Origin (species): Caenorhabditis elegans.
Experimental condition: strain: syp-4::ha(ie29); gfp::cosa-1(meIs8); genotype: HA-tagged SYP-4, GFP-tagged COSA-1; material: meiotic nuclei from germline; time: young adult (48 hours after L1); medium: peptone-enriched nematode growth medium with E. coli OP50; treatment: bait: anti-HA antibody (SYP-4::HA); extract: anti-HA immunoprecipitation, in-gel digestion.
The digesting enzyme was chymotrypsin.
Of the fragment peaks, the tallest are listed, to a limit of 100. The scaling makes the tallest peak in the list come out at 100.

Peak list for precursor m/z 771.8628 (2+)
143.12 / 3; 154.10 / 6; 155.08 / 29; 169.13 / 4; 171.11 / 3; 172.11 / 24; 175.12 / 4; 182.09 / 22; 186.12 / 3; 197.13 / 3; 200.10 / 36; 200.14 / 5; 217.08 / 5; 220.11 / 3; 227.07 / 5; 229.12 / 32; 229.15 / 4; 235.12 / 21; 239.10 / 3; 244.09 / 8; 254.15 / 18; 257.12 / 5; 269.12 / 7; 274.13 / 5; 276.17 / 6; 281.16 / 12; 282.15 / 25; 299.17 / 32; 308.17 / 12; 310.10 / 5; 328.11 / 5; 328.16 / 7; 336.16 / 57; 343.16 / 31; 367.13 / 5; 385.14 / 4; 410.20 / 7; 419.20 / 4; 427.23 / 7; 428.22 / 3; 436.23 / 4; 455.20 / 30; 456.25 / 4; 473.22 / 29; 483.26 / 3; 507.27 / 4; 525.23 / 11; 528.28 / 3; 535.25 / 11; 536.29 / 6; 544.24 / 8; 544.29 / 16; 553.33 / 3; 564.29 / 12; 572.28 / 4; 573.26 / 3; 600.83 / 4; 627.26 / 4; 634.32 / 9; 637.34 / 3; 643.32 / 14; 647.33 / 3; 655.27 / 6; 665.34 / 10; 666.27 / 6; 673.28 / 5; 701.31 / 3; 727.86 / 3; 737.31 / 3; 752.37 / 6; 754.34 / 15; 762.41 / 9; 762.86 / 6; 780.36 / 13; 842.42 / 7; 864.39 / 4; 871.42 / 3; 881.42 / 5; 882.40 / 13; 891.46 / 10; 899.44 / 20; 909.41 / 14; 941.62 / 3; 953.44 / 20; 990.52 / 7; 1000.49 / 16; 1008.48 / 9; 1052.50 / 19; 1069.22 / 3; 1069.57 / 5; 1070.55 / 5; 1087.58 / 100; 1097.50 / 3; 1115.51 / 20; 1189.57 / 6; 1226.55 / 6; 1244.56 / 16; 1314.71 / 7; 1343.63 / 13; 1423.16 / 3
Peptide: QAVEDTGAQAVHPGY
Match probability: 99%
Formula: C66H99N19O24
Monoisotopic mass: 1541.7110 Da
Explained intensity: 57%
Cleavages seen: 11 of 14
Neutral mass: 1541.711 Da
Order not shown by the fragments: Q1-A2, A8-Q9, G14-Y15
Peaks accounted for: 336.16 (y3) | 200.10 (b2) | 299.17 (b3) | 229.12 (internal VE) | 455.20 (y4-H2O) | 473.22 (y4) | 155.08 (internal PG) | 282.15 (b3-NH3) | 172.11 (a2) | 182.09 (b2-H2O) | 235.12 (internal HP) | 953.44 (b10-H2O) | 899.44 (y9) | 1115.51 (y11) | 1052.50 (b11-H2O) | 1000.49 (y10) | 1244.56 (y12) | 754.34 (b8-H2O) | 643.32 (y6) | 882.40 (b9-H2O) | 1343.63 (y13) | 308.17 (internal AVH) | 281.16 (b3-H2O) | 525.23 (b5-H2O) | 410.20 (b4-H2O) | 842.42 (y8) | 328.16 (internal GAQA) | 1226.55 (y12-H2O) | 1189.57 (b12-H2O) | 762.86 (prec-H2O++) | 257.12 (internal GAQ) | 217.08 (internal DT) | 572.28 (y5) | 627.26 (b6-NH3) | 436.23 (internal QAVH) | 171.11 (internal AV) | 701.31 (b7) | 1097.50 (y11-H2O) | 428.22 (b4) | 143.12 (internal AV-CO) | 239.10 (y2)